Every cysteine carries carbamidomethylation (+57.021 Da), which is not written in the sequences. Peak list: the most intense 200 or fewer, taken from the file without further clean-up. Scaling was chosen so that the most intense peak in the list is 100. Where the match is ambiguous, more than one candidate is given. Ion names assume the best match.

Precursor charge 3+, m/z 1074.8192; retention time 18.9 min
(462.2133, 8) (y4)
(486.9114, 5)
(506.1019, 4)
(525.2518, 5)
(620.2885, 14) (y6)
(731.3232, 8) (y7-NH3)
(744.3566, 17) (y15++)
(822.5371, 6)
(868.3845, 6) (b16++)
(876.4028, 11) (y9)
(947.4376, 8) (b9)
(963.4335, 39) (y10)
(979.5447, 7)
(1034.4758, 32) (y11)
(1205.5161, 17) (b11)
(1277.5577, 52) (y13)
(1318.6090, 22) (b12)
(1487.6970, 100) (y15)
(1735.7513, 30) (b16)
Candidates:
1. IETSTGKDDEEISSNEPIDQASGAQGTGEEK, fairly confident
Modified residues: none; Monoisotopic mass: 3221.4331 Da; Mass error: +0.8 ppm; Matched intensity: 93%; Bond coverage: 10 of 30; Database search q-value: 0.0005; Neutral mass: 3221.436 Da; Order not shown by the fragments: I1-D9, S13-E16, P17-I18, D19-Q20, G23-Q25, G26-T27, G28-K31

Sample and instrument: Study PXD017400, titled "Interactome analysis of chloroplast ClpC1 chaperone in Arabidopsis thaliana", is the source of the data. Species: Arabidopsis thaliana. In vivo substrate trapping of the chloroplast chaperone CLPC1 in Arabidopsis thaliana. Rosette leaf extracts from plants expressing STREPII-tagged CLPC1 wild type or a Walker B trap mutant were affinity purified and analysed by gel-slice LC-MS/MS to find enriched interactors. Conditions of this sample: material: rosette leaf, StrepTactin affinity eluate. The peptides come from proteins digested with trypsin. The experiment used Q Exactive as its mass spectrometer.